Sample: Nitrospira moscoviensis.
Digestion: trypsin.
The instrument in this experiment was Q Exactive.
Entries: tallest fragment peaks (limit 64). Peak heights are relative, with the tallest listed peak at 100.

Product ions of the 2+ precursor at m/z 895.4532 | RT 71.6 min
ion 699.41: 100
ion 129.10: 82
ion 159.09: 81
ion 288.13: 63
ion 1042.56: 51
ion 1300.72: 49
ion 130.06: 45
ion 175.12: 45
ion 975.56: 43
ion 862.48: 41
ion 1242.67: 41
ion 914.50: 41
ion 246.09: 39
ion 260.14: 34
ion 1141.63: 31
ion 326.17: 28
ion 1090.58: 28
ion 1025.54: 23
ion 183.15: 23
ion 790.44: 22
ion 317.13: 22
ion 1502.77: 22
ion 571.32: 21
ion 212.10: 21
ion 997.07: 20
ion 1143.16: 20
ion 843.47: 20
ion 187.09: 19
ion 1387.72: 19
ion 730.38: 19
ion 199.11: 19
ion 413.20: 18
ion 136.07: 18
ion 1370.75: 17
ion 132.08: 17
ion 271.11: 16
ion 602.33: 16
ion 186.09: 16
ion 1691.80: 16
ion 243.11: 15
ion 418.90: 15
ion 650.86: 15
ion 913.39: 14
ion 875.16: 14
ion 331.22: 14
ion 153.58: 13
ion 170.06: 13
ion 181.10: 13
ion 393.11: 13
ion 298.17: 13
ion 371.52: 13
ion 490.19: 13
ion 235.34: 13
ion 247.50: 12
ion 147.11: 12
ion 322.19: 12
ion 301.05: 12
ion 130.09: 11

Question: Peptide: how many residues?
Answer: 15 amino acid residues.

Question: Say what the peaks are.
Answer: [(129.10, "y1-H2O+"), (130.09, "y1-NH3+"), (136.07, "Y immonium"), (147.11, "y1+"), (159.09, "W immonium"), (260.14, "a2+"), (288.13, "b2+"), (298.17, "int SPL"), (326.17, "int PLD"), (413.20, "int DSPL"), (490.19, "b4+"), (650.86, "y11++"), (699.41, "y6+"), (862.48, "y7+"), (975.56, "y8+"), (1090.58, "y9+"), (1300.72, "y11+"), (1502.77, "y13+")]

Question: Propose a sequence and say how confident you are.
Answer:
1) WTDSPLDLYPEGLRK: 99%

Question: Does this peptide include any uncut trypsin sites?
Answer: 1 in total, after R14.

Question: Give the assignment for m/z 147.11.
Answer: m/z 147.11 represents y1+, namely the last residue (K), charge 1+.

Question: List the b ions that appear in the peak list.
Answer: b2 and b4.

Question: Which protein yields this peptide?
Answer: S-transferase (yqjG, A0A0K2GH94), residues 150 to 164.